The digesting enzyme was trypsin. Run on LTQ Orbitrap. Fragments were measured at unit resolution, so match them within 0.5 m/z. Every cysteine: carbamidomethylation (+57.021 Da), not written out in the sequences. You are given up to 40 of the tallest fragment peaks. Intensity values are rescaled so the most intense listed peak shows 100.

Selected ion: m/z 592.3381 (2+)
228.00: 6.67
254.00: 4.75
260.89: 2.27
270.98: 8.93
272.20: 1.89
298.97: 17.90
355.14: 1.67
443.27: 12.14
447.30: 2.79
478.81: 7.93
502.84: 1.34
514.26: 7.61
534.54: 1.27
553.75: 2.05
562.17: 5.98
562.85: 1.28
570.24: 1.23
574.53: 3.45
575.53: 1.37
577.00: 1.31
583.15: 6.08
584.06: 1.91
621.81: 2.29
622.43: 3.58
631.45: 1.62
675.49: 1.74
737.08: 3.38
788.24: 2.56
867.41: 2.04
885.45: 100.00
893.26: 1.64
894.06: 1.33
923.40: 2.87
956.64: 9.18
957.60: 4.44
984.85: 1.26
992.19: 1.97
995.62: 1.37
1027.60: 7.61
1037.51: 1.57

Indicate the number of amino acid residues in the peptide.
Number of residues: 12.

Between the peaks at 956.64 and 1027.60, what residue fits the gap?
Gap of 70.96 observed, consistent with residue mass 71.04 for alanine (A).

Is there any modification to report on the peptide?
No.

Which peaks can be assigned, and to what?
ion	m/z
y(8)	885.45
b(4)	298.97
y(8)^2	443.27
y(9)	956.64
a(4)	270.98
y(9)^2	478.81
y(10)^2	514.26
y(10)	1027.60
b(3)	228.00
parent-H2O^2	583.15
y(5)	562.17
y(9)+i	957.60
b(7)	622.43
b(10)	923.40
y(4)	447.30
y(7)	788.24
y(2)	260.89
y(8)-H2O	867.41

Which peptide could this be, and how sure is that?
1. GVAAPLLDSVNK (99%)

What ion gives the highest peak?
The ion observed at m/z 885.45 is y(8). It represents the last 8 residues (PLLDSVNK), charge 1+.

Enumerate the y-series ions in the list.
y2, y4, y5, y7, y8, y9 and y10.

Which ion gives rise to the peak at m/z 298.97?
The m/z 298.97 peak is b(4), meaning the first 4 residues (GVAA), charge 1+.

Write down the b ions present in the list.
b3, b4, b7 and b10.